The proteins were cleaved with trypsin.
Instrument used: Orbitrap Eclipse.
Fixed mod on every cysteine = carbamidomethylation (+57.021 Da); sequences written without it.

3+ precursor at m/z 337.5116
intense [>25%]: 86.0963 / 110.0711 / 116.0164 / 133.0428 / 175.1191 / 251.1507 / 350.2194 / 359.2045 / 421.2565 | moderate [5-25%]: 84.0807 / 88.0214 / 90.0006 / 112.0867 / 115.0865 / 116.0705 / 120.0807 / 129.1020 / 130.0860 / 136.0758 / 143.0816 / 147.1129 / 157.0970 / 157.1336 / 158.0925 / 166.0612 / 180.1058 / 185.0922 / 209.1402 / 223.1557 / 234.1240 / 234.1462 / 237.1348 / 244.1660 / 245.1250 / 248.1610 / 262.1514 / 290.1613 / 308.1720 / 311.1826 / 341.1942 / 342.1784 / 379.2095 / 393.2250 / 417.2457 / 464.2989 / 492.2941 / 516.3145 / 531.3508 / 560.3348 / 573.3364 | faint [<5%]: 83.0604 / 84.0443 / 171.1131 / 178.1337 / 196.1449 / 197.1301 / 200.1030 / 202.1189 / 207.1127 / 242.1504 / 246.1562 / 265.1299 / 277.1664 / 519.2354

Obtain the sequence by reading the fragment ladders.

For precursor m/z 337.5116 and charge 3+: neutral mass 1009.513 Da.

Reading the y ions from the C-terminus, with water plus a proton (19.018) as the start:
y1 175.1191: +156.1013 = R
y2 262.1514: +87.0323 = S
y3 359.2045: +97.0531 = P
y4 519.2354: +160.0309 = C(+57.02)
MH+ minus the last y ion: 491.28 = residues left unassigned

b series read N-terminus first; origin at a proton (1.007):
b2 251.1507: +250.1434 = possibly H + L/I
b3 350.2194: +99.0687 = V
b4 421.2565: +71.0371 = A
b5 492.2941: +71.0376 = A

The steps fix <250.1434>VAACPSR, where a mass stands for residues that they leave open.

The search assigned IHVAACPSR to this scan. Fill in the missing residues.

Gap 250.1434 -> IH (250.143)
Peptide mass: 1009.513 Da (calculated).

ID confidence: very high
What each peak is: 175.12 is y1 | 262.15 is y2 | 359.20 is y3 | 180.11 is y3^2+ | 519.24 is y4 | 251.15 is b2 | 350.22 is b3 | 421.26 is b4 | 492.29 is b5 | 158.09 is y1-NH3 | 245.13 is y2-NH3 | 341.19 is y3-H2O | 342.18 is y3-NH3 | 223.16 is a2 | 464.30 is a5 | 115.09 is int(AA-CO) | 143.08 is int(AA) | 157.10 is int(PS-CO) | 171.11 is int(VA) | 185.09 is int(PS) | 209.14 is int(HV-CO) | 237.13 is int(HV) | 242.15 is int(VAA) | 308.17 is int(HVA) | 379.21 is int(HVAA) | 86.10 is Imm-L/I | 110.07 is Imm-H | 112.09 is Imm-R-NH3 | 133.04 is Imm-C(cam)